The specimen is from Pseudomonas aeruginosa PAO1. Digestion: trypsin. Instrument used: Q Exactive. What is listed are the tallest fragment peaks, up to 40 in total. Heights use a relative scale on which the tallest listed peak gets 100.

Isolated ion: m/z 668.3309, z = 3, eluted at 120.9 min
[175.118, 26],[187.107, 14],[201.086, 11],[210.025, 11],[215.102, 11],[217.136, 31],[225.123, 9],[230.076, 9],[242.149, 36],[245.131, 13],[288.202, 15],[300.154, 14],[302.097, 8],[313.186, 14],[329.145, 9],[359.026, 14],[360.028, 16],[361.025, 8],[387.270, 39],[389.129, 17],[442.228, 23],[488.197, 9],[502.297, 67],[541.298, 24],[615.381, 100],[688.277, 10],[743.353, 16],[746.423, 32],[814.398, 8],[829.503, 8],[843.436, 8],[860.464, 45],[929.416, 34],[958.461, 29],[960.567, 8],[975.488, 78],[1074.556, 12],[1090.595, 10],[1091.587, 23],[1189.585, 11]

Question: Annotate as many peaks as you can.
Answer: 175.118 y1; 288.202 y2; 387.270 y3; 502.297 y4; 615.381 y5; 746.423 y6; 860.464 y7; 975.488 y8; 1074.556 y9; 1189.585 y10; 242.149 b2; 313.186 b3; 442.228 b4; 541.298 b5; 743.353 b7; 814.398 b8; 929.416 b9; 843.436 y7-NH3; 958.461 y8-NH3; 225.123 b2-NH3; 187.107 internal-VS; 201.086 internal-AE; 215.102 internal-DV; 217.136 internal-ML-CO; 230.076 internal-DN; 245.131 internal-ML; 300.154 internal-AEV; 302.097 internal-DAD; 329.145 internal-QAE; 389.129 internal-SDAD

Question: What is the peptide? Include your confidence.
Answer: LQAEVSDADVDNMLDVLR (confidence 0.99)

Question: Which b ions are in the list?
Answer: b2, b3, b4, b5, b7, b8 and b9.

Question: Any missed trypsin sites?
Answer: Missed sites: 0.